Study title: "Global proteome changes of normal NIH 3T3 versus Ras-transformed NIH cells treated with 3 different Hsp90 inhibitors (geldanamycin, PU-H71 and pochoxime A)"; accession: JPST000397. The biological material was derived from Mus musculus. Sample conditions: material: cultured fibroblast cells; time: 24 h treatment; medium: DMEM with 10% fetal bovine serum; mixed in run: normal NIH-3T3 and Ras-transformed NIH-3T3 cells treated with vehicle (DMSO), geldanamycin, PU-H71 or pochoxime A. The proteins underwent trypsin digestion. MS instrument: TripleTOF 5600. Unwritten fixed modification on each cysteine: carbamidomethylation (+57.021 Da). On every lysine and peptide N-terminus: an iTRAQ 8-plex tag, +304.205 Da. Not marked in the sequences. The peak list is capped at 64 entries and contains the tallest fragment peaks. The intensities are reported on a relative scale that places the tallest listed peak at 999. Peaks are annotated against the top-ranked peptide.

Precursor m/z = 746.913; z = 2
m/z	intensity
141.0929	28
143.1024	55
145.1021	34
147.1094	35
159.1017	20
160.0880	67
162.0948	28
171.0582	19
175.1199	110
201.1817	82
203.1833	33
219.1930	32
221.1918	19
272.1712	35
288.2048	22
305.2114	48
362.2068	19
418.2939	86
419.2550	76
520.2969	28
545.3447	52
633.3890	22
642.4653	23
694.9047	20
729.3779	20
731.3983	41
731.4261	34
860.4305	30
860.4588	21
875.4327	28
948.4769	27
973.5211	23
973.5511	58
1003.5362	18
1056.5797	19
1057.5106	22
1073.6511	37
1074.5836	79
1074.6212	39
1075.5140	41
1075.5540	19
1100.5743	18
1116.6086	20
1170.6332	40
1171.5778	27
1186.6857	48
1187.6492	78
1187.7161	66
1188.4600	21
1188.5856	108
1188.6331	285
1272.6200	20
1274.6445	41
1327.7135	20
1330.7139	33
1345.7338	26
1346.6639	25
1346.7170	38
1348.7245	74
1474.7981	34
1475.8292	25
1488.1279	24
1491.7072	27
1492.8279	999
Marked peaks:
y1 175.12
y5 545.34
y7 731.40
y8 860.46
y9 973.52
y10 1074.58
b1 419.26
b2 520.30
b3 633.39
b6 948.48
y10-H2O 1056.58
p 1492.83
cleaved tag 305.21
Possible peptides: {"NTLEGELASVR": "probable"}
PTMs: only the fixed ones
Elemental formula: C56[13C]7H109N18[15N]O22
Monoisotopic mass: 1491.8200 Da
Matched intensity: 42%
Bond coverage: 6 of 10
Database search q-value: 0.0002
Order taken from the database: G5-E6, L7-V10